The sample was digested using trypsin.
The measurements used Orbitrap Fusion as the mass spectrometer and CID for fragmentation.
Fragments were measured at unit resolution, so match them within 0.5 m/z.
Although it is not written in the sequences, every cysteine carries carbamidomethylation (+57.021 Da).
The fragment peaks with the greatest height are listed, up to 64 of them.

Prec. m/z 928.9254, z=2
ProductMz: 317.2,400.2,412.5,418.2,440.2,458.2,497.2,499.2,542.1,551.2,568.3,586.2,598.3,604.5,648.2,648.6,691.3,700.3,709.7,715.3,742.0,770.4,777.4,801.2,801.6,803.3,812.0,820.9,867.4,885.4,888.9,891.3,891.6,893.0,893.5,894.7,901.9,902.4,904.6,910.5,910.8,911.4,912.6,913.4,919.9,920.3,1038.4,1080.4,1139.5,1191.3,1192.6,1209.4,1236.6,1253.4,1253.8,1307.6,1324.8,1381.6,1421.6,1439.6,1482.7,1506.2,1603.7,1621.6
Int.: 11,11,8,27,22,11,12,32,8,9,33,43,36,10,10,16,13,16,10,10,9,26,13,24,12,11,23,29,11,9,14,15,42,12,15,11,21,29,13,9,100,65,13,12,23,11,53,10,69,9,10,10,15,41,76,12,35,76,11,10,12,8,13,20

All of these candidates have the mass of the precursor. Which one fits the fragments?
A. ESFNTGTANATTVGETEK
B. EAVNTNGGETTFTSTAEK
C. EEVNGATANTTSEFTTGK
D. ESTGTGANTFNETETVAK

The answer is D.

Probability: 99%
Ions assigned: [(317.2, "y3 +VAK"), (418.2, "y4 +T"), (648.6, "y6 +TE"), (777.4, "y7 +E"), (891.6, "y8 +N"), (1038.4, "y9 +F"), (1139.5, "y10 +T"), (1253.8, "y11 +N"), (1324.8, "y12 +A"), (1381.6, "y13 +G"), (691.3, "y13^2"), (1482.7, "y14 +T"), (742.0, "y14^2"), (770.4, "y15^2 +G"), (820.9, "y16^2 +T"), (604.5, "b7"), (1080.4, "b11"), (1209.4, "b12 +E"), (1439.6, "b14 +TE"), (400.2, "y4-H2O"), (1236.6, "y11-NH3"), (1307.6, "y12-NH3"), (458.2, "b5-H2O"), (586.2, "b7-H2O"), (700.3, "b8-H2O"), (801.2, "b9-H2O"), (1192.6, "b12-NH3"), (1421.6, "b14-H2O"), (1621.6, "b16-H2O"), (919.9, "prec-H2O^2")]